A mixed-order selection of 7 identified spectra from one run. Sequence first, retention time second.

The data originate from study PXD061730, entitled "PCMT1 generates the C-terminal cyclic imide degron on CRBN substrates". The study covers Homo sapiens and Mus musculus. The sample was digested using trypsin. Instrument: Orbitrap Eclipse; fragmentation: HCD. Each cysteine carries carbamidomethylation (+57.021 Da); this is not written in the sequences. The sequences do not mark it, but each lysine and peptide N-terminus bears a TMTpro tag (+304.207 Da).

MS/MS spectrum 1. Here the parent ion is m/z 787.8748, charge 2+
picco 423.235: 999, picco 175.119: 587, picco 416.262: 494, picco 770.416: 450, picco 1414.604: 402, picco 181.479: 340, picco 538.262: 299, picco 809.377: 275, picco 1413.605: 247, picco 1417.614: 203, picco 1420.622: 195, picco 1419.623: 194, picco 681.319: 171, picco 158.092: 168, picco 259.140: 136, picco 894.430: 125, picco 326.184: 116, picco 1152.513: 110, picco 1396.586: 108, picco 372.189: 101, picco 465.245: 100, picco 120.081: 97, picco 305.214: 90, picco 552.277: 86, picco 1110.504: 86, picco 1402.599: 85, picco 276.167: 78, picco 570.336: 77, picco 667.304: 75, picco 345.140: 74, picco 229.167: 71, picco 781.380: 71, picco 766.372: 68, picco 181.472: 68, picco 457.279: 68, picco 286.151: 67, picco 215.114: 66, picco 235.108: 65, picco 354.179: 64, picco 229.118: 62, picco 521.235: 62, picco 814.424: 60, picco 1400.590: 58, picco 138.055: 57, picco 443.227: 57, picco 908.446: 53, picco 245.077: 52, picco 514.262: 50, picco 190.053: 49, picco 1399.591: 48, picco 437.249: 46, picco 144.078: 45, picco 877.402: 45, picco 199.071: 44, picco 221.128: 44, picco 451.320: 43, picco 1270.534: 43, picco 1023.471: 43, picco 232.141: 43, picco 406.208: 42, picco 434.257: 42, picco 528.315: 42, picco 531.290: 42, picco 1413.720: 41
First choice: CSEQVEDFTR, secure, 99%
Peak identities:
picco 423.235: 999 y3, picco 175.119: 587 y1, picco 416.262: 494 none, picco 770.416: 450 none, picco 1414.604: 402 none, picco 181.479: 340 none, picco 538.262: 299 y4, picco 809.377: 275 b4, picco 1413.605: 247 none, picco 1417.614: 203 none, picco 1420.622: 195 none, picco 1419.623: 194 none, picco 681.319: 171 b3, picco 158.092: 168 y1-NH3, picco 259.140: 136 y2-NH3, picco 894.430: 125 y7, picco 326.184: 116 none, picco 1152.513: 110 b7, picco 1396.586: 108 none, picco 372.189: 101 none, picco 465.245: 100 b1, picco 120.081: 97 imm(F), picco 305.214: 90 cleaved tag, picco 552.277: 86 b2, picco 1110.504: 86 y9, picco 1402.599: 85 none, picco 276.167: 78 y2, picco 570.336: 77 none, picco 667.304: 75 y5, picco 345.140: 74 internal SEQ, picco 229.167: 71 none, picco 781.380: 71 a4, picco 766.372: 68 y6, picco 181.472: 68 none, picco 457.279: 68 none, picco 286.151: 67 none, picco 215.114: 66 none, picco 235.108: 65 none, picco 354.179: 64 none, picco 229.118: 62 internal VE, picco 521.235: 62 y4-NH3, picco 814.424: 60 none, picco 1400.590: 58 none, picco 138.055: 57 none, picco 443.227: 57 none, picco 908.446: 53 b5, picco 245.077: 52 internal ED, picco 514.262: 50 none, picco 190.053: 49 none, picco 1399.591: 48 none, picco 437.249: 46 a1, picco 144.078: 45 none, picco 877.402: 45 y7-NH3, picco 199.071: 44 none, picco 221.128: 44 none, picco 451.320: 43 none, picco 1270.534: 43 none, picco 1023.471: 43 y8, picco 232.141: 43 none, picco 406.208: 42 y3-NH3, picco 434.257: 42 none, picco 528.315: 42 none, picco 531.290: 42 none, picco 1413.720: 41 none
Eluted at 73.9 min

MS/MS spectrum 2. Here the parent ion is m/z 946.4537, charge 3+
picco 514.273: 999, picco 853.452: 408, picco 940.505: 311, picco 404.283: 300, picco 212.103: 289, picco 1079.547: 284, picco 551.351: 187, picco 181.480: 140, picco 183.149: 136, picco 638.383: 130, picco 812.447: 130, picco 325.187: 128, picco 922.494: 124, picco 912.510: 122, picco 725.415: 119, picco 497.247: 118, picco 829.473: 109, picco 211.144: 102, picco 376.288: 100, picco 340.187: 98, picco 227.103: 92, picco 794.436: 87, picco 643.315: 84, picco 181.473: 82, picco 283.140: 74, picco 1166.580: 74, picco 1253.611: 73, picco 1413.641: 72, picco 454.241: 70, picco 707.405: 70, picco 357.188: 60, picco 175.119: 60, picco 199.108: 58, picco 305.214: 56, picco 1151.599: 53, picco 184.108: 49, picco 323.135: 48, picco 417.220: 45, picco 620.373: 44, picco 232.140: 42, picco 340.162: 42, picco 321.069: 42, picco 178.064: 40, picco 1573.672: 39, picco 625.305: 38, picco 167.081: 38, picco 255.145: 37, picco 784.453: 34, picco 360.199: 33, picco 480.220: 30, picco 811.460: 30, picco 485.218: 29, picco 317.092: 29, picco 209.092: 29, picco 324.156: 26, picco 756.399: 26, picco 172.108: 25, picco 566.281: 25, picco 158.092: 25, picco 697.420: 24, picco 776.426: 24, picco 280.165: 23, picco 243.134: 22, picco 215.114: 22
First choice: VFSSSQPNLCCSSPEPLEPGGAGR, secure, 99%
Peak identities:
picco 514.273: 999 y6, picco 853.452: 408 y9, picco 940.505: 311 b6, picco 404.283: 300 b1, picco 212.103: 289 internal PN, picco 1079.547: 284 y11, picco 551.351: 187 b2, picco 181.480: 140 none, picco 183.149: 136 internal PL-CO, picco 638.383: 130 b3, picco 812.447: 130 b5, picco 325.187: 128 internal PNL, picco 922.494: 124 b6-H2O, picco 912.510: 122 a6, picco 725.415: 119 b4, picco 497.247: 118 y6-NH3, picco 829.473: 109 none, picco 211.144: 102 internal PL, picco 376.288: 100 a1, picco 340.187: 98 internal EPL, picco 227.103: 92 internal PE, picco 794.436: 87 b5-H2O, picco 643.315: 84 y7, picco 181.473: 82 none, picco 283.140: 74 internal PGGA, picco 1166.580: 74 y12, picco 1253.611: 73 y13, picco 1413.641: 72 y14, picco 454.241: 70 none, picco 707.405: 70 b4-H2O, picco 357.188: 60 none, picco 175.119: 60 y1, picco 199.108: 58 internal PE-CO, picco 305.214: 56 cleaved tag, picco 1151.599: 53 b8, picco 184.108: 49 internal PN-CO, picco 323.135: 48 none, picco 417.220: 45 y5, picco 620.373: 44 b3-H2O, picco 232.140: 42 y2, picco 340.162: 42 internal QPN, picco 321.069: 42 internal CC, picco 178.064: 40 none, picco 1573.672: 39 y15, picco 625.305: 38 y7-H2O, picco 167.081: 38 none, picco 255.145: 37 none, picco 784.453: 34 a5, picco 360.199: 33 y4, picco 480.220: 30 none, picco 811.460: 30 none, picco 485.218: 29 internal PNLC, picco 317.092: 29 none, picco 209.092: 29 internal PE-H2O, picco 324.156: 26 internal PEP, picco 756.399: 26 y8, picco 172.108: 25 none, picco 566.281: 25 internal PEPLE, picco 158.092: 25 y1-NH3, picco 697.420: 24 a4, picco 776.426: 24 none, picco 280.165: 23 none, picco 243.134: 22 internal LE, picco 215.114: 22 y2-NH3
Eluted at 107.6 min

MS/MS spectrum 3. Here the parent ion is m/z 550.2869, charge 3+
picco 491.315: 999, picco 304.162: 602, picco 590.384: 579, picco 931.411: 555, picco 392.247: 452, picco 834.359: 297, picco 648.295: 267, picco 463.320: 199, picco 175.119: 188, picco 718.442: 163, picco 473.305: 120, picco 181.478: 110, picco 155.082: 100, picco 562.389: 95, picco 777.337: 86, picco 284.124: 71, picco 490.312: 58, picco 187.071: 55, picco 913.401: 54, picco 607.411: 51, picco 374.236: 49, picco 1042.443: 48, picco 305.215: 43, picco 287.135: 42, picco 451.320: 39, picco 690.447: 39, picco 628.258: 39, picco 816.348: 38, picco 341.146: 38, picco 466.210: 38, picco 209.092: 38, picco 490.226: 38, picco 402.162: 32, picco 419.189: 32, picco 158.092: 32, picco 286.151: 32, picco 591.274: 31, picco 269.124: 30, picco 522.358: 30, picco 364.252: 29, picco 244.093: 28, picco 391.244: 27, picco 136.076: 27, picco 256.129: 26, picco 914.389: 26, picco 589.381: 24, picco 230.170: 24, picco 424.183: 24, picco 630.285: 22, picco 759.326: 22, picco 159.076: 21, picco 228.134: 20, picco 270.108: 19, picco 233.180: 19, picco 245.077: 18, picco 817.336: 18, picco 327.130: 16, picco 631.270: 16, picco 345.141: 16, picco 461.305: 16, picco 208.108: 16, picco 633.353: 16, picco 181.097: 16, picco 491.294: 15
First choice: SVVQPGEGTADER, secure, 99%
Peak identities:
picco 491.315: 999 b2, picco 304.162: 602 y2, picco 590.384: 579 b3, picco 931.411: 555 y9, picco 392.247: 452 b1, picco 834.359: 297 y8, picco 648.295: 267 y6, picco 463.320: 199 a2, picco 175.119: 188 y1, picco 718.442: 163 b4, picco 473.305: 120 b2-H2O, picco 181.478: 110 none, picco 155.082: 100 internal PG, picco 562.389: 95 a3, picco 777.337: 86 y7, picco 284.124: 71 internal PGE, picco 490.312: 58 none, picco 187.071: 55 internal GE, picco 913.401: 54 y9-H2O, picco 607.411: 51 none, picco 374.236: 49 none, picco 1042.443: 48 y10-NH3, picco 305.215: 43 cleaved tag, picco 287.135: 42 y2-NH3, picco 451.320: 39 none, picco 690.447: 39 a4, picco 628.258: 39 none, picco 816.348: 38 y8-H2O, picco 341.146: 38 internal PGEG, picco 466.210: 38 y9++, picco 209.092: 38 none, picco 490.226: 38 y4, picco 402.162: 32 y3-NH3, picco 419.189: 32 y3, picco 158.092: 32 y1-NH3, picco 286.151: 32 y2-H2O, picco 591.274: 31 y5, picco 269.124: 30 none, picco 522.358: 30 none, picco 364.252: 29 a1, picco 244.093: 28 internal GEG, picco 391.244: 27 none, picco 136.076: 27 none, picco 256.129: 26 none, picco 914.389: 26 y9-NH3, picco 589.381: 24 none, picco 230.170: 24 none, picco 424.183: 24 none, picco 630.285: 22 y6-H2O, picco 759.326: 22 y7-H2O, picco 159.076: 21 internal GT, picco 228.134: 20 internal VQ, picco 270.108: 19 none, picco 233.180: 19 none, picco 245.077: 18 internal DE, picco 817.336: 18 y8-NH3, picco 327.130: 16 none, picco 631.270: 16 y6-NH3, picco 345.141: 16 internal GEGT, picco 461.305: 16 none, picco 208.108: 16 none, picco 633.353: 16 none, picco 181.097: 16 none, picco 491.294: 15 none
Eluted at 58.5 min

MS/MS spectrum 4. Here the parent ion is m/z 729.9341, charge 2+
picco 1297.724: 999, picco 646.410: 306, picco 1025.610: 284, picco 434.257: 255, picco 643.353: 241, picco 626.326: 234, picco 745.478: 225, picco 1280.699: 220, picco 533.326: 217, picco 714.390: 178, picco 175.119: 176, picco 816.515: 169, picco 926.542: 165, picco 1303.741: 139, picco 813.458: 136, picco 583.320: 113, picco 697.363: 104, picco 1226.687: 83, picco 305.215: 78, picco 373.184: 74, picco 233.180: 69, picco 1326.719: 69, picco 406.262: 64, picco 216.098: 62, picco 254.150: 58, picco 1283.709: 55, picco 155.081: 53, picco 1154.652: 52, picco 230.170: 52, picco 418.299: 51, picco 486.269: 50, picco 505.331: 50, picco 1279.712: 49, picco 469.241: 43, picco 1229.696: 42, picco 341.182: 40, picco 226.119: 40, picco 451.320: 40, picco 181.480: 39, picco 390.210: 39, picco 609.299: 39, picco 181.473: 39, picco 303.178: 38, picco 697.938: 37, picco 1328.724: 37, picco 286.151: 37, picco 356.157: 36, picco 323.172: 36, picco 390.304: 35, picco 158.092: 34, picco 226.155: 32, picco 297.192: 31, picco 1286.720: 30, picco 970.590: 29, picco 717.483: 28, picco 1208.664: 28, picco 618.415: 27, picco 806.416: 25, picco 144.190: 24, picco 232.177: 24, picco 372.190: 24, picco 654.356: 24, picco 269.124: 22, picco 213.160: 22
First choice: EVLVAPGVSQR, secure, 99%
Peak identities:
picco 1297.724: 999 none, picco 646.410: 306 b3, picco 1025.610: 284 y10, picco 434.257: 255 b1, picco 643.353: 241 y6, picco 626.326: 234 y6-NH3, picco 745.478: 225 b4, picco 1280.699: 220 none, picco 533.326: 217 b2, picco 714.390: 178 y7, picco 175.119: 176 y1, picco 816.515: 169 b5, picco 926.542: 165 y9, picco 1303.741: 139 none, picco 813.458: 136 y8, picco 583.320: 113 none, picco 697.363: 104 y7-NH3, picco 1226.687: 83 none, picco 305.215: 78 cleaved tag, picco 373.184: 74 y3-NH3, picco 233.180: 69 none, picco 1326.719: 69 none, picco 406.262: 64 a1, picco 216.098: 62 internal SQ, picco 254.150: 58 internal PGV, picco 1283.709: 55 none, picco 155.081: 53 internal PG, picco 1154.652: 52 none, picco 230.170: 52 none, picco 418.299: 51 none, picco 486.269: 50 none, picco 505.331: 50 a2, picco 1279.712: 49 none, picco 469.241: 43 internal PGVSQ, picco 1229.696: 42 none, picco 341.182: 40 internal PGVS, picco 226.119: 40 internal APG, picco 451.320: 40 none, picco 181.480: 39 none, picco 390.210: 39 y3, picco 609.299: 39 none, picco 181.473: 39 none, picco 303.178: 38 y2, picco 697.938: 37 none, picco 1328.724: 37 none, picco 286.151: 37 y2-NH3, picco 356.157: 36 none, picco 323.172: 36 none, picco 390.304: 35 none, picco 158.092: 34 y1-NH3, picco 226.155: 32 none, picco 297.192: 31 none, picco 1286.720: 30 none, picco 970.590: 29 b7, picco 717.483: 28 a4, picco 1208.664: 28 none, picco 618.415: 27 a3, picco 806.416: 25 none, picco 144.190: 24 none, picco 232.177: 24 none, picco 372.190: 24 internal GVSQ, picco 654.356: 24 none, picco 269.124: 22 none, picco 213.160: 22 internal VL
Eluted at 84.6 min

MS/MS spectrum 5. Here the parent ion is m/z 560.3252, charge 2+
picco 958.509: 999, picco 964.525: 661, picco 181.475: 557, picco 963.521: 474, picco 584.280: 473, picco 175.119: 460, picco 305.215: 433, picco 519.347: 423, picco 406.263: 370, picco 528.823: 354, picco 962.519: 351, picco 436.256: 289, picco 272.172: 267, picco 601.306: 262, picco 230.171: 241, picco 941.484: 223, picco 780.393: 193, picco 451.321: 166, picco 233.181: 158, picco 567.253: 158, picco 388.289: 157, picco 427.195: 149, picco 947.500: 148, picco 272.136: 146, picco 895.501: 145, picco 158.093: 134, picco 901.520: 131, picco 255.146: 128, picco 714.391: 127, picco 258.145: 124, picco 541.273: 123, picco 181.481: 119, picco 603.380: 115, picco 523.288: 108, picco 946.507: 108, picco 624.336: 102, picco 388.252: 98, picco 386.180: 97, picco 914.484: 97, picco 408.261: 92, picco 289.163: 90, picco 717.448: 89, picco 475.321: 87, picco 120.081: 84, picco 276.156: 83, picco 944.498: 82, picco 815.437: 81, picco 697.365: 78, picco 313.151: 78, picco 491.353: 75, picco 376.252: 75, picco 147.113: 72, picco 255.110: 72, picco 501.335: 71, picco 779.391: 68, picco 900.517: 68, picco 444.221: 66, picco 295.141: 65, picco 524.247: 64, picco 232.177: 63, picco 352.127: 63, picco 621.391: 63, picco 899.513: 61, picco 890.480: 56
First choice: TLPTNNR, secure, 98%
Peak identities:
picco 958.509: 999 none, picco 964.525: 661 none, picco 181.475: 557 none, picco 963.521: 474 none, picco 584.280: 473 y5-NH3, picco 175.119: 460 y1, picco 305.215: 433 cleaved tag, picco 519.347: 423 b2, picco 406.263: 370 b1, picco 528.823: 354 none, picco 962.519: 351 none, picco 436.256: 289 none, picco 272.172: 267 none, picco 601.306: 262 y5, picco 230.171: 241 none, picco 941.484: 223 none, picco 780.393: 193 none, picco 451.321: 166 none, picco 233.181: 158 none, picco 567.253: 158 none, picco 388.289: 157 none, picco 427.195: 149 internal PTNN, picco 947.500: 148 none, picco 272.136: 146 y2-NH3, picco 895.501: 145 none, picco 158.093: 134 y1-NH3, picco 901.520: 131 none, picco 255.146: 128 none, picco 714.391: 127 y6, picco 258.145: 124 none, picco 541.273: 123 none, picco 181.481: 119 none, picco 603.380: 115 none, picco 523.288: 108 none, picco 946.507: 108 none, picco 624.336: 102 none, picco 388.252: 98 none, picco 386.180: 97 y3-NH3, picco 914.484: 97 none, picco 408.261: 92 none, picco 289.163: 90 y2, picco 717.448: 89 b4, picco 475.321: 87 none, picco 120.081: 84 none, picco 276.156: 83 none, picco 944.498: 82 none, picco 815.437: 81 none, picco 697.365: 78 y6-NH3, picco 313.151: 78 internal PTN, picco 491.353: 75 a2, picco 376.252: 75 none, picco 147.113: 72 none, picco 255.110: 72 none, picco 501.335: 71 b2-H2O, picco 779.391: 68 none, picco 900.517: 68 none, picco 444.221: 66 none, picco 295.141: 65 internal PTN-H2O, picco 524.247: 64 none, picco 232.177: 63 none, picco 352.127: 63 none, picco 621.391: 63 none, picco 899.513: 61 none, picco 890.480: 56 none
Eluted at 49.5 min

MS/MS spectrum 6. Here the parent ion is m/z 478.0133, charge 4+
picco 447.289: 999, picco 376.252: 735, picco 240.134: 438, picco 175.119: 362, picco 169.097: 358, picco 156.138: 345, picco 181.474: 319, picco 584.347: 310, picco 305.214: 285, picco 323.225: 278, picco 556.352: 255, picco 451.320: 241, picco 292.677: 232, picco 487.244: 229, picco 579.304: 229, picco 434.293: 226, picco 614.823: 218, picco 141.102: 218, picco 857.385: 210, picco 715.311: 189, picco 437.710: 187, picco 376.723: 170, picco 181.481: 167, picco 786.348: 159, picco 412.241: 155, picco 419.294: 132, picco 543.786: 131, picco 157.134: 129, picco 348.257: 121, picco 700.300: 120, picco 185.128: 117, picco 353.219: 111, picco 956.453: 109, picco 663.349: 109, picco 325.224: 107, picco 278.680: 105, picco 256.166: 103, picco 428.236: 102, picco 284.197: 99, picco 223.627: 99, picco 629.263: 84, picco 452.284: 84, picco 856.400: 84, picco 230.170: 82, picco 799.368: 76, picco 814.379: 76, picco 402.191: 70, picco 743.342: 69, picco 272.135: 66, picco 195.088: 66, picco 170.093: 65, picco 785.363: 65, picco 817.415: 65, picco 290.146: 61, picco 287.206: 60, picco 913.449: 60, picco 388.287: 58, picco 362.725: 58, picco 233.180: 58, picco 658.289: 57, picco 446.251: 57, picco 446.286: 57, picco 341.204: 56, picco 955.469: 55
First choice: AAHPAAIVAAGGGDRDR, secure, 99%
Peak identities:
picco 447.289: 999 b2, picco 376.252: 735 b1, picco 240.134: 438 internal PAA, picco 175.119: 362 y1, picco 169.097: 358 internal PA, picco 156.138: 345 none, picco 181.474: 319 none, picco 584.347: 310 b3, picco 305.214: 285 cleaved tag, picco 323.225: 278 none, picco 556.352: 255 a3, picco 451.320: 241 none, picco 292.677: 232 b3++, picco 487.244: 229 y10++, picco 579.304: 229 y12++, picco 434.293: 226 none, picco 614.823: 218 y13++, picco 141.102: 218 internal PA-CO, picco 857.385: 210 y9-NH3, picco 715.311: 189 y7-NH3, picco 437.710: 187 y9++, picco 376.723: 170 b5++, picco 181.481: 167 none, picco 786.348: 159 y8-NH3, picco 412.241: 155 b6++, picco 419.294: 132 a2, picco 543.786: 131 y11++, picco 157.134: 129 internal AI-CO, picco 348.257: 121 a1, picco 700.300: 120 none, picco 185.128: 117 internal AI, picco 353.219: 111 internal PAAI, picco 956.453: 109 y10-NH3, picco 663.349: 109 y14++, picco 325.224: 107 none, picco 278.680: 105 none, picco 256.166: 103 internal AAI, picco 428.236: 102 y3-H2O, picco 284.197: 99 internal AIV, picco 223.627: 99 y3++, picco 629.263: 84 none, picco 452.284: 84 internal PAAIV, picco 856.400: 84 y9-H2O, picco 230.170: 82 none, picco 799.368: 76 none, picco 814.379: 76 none, picco 402.191: 70 y8++, picco 743.342: 69 none, picco 272.135: 66 y2-H2O, picco 195.088: 66 none, picco 170.093: 65 none, picco 785.363: 65 y8-H2O, picco 817.415: 65 none, picco 290.146: 61 y2, picco 287.206: 60 none, picco 913.449: 60 none, picco 388.287: 58 none, picco 362.725: 58 none, picco 233.180: 58 none, picco 658.289: 57 y6-NH3, picco 446.251: 57 y3, picco 446.286: 57 none, picco 341.204: 56 b4++, picco 955.469: 55 y10-H2O
Eluted at 61.3 min

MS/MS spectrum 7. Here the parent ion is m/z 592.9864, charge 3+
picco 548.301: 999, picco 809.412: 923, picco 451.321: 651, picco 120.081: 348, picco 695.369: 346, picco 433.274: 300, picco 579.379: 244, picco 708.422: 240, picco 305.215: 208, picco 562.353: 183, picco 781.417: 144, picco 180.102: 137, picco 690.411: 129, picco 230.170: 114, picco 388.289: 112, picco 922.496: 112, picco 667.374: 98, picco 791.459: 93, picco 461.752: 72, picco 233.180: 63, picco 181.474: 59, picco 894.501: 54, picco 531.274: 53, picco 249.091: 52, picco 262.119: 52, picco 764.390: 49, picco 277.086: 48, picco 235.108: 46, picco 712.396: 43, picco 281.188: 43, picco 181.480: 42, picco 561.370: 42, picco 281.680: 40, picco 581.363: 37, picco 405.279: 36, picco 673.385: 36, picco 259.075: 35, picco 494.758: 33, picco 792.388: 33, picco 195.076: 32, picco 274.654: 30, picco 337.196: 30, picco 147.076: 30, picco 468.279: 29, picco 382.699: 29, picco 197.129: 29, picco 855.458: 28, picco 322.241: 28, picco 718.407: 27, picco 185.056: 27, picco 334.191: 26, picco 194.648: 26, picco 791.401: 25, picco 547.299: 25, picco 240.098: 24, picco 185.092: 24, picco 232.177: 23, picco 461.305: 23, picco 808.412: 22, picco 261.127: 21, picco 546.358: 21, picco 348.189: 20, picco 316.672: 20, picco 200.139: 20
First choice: QDFNLM(ox)EQK, secure, 99%
Peak identities:
picco 548.301: 999 b2, picco 809.412: 923 b4, picco 451.321: 651 y1, picco 120.081: 348 imm(F), picco 695.369: 346 b3, picco 433.274: 300 b1, picco 579.379: 244 y2, picco 708.422: 240 y3, picco 305.215: 208 cleaved tag, picco 562.353: 183 y2-NH3, picco 781.417: 144 a4, picco 180.102: 137 none, picco 690.411: 129 y3-H2O, picco 230.170: 114 none, picco 388.289: 112 none, picco 922.496: 112 b5, picco 667.374: 98 a3, picco 791.459: 93 y4-CH4SO, picco 461.752: 72 none, picco 233.180: 63 none, picco 181.474: 59 none, picco 894.501: 54 a5, picco 531.274: 53 b2-NH3, picco 249.091: 52 internal M(ox)E-CO, picco 262.119: 52 internal FN, picco 764.390: 49 none, picco 277.086: 48 internal M(ox)E, picco 235.108: 46 none, picco 712.396: 43 none, picco 281.188: 43 none, picco 181.480: 42 none, picco 561.370: 42 y2-H2O, picco 281.680: 40 y2-NH3++, picco 581.363: 37 none, picco 405.279: 36 a1, picco 673.385: 36 none, picco 259.075: 35 internal M(ox)E-H2O, picco 494.758: 33 none, picco 792.388: 33 b4-NH3, picco 195.076: 32 none, picco 274.654: 30 none, picco 337.196: 30 none, picco 147.076: 30 none, picco 468.279: 29 none, picco 382.699: 29 none, picco 197.129: 29 none, picco 855.458: 28 y4, picco 322.241: 28 none, picco 718.407: 27 none, picco 185.056: 27 none, picco 334.191: 26 none, picco 194.648: 26 none, picco 791.401: 25 b4-H2O, picco 547.299: 25 none, picco 240.098: 24 none, picco 185.092: 24 none, picco 232.177: 23 none, picco 461.305: 23 none, picco 808.412: 22 none, picco 261.127: 21 internal LM(ox), picco 546.358: 21 none, picco 348.189: 20 none, picco 316.672: 20 none, picco 200.139: 20 none
Eluted at 90.1 min